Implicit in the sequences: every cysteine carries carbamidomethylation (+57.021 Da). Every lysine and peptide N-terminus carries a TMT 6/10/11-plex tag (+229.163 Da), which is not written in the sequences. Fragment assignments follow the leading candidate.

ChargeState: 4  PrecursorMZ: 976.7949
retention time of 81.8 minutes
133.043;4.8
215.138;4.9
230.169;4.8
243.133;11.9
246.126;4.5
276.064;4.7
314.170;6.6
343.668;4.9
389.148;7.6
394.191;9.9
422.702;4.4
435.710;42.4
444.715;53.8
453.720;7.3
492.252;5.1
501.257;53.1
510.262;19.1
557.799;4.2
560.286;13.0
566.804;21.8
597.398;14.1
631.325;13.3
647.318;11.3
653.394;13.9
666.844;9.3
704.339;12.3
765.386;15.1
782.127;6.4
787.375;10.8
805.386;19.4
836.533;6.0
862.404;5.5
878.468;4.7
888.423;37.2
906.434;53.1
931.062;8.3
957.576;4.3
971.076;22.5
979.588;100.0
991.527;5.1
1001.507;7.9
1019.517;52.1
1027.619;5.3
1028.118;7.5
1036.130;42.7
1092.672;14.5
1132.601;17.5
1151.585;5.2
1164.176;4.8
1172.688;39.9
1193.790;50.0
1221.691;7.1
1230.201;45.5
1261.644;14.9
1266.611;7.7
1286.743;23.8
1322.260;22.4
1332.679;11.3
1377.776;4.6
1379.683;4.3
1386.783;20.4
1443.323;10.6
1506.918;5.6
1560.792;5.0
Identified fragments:
  836.533 y7
  1193.790 y8
  597.398 y8++
  1506.918 y11
  931.062 y14++
  979.588 y15++
  653.394 y15+++
  1036.130 y16++
  1092.672 y17++
  1172.688 y18++
  782.127 y18+++
  1230.201 y19++
  1286.743 y20++
  1322.260 y21++
  1386.783 y22++
  1443.323 y23++
  560.286 b4
  647.318 b5
  704.339 b6
  805.386 b7
  906.434 b8
  1019.517 b9
  1132.601 b10
  1261.644 b11
  1332.679 b12
  1560.792 b14
  243.133 y2-NH3
  971.076 y15-NH3++
  1027.619 y16-NH3++
  1164.176 y18-NH3++
  1221.691 y19-NH3++
  1377.776 y22-H2O++
  787.375 b7-H2O
  888.423 b8-H2O
  1001.507 b9-H2O
  991.527 a9
  215.138 int. TL
  276.064 int. DC
  314.170 int. LEA
  389.148 int. LDC
  133.043 immonium C(cam)
  230.169 cleaved tag
  1028.118 y16-NH3++ isotope
Proposed peptide: DGSASGTTLLEALDCILPPTRPTDKPLRLPLQ, very strong, 99%
Modified residues: only the fixed ones | Molecular formula: C166[13C]8H293N43[15N]2O53S | Monoisotopic mass: 3903.1545 Da | Precursor mass error: -1.0 ppm | Protein: Elongation factor 1-alpha 1 (Eef1a1, P10126) | Residues: 220-251 | Organism: Mus musculus | Precursor neutral mass: 3903.150 Da | Termini: one end was not made by the enzyme

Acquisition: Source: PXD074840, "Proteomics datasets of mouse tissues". The sample was prepared from Mus musculus. Protein cleavage by trypsin. Spectra were recorded on Orbitrap Exploris 240 using HCD fragmentation.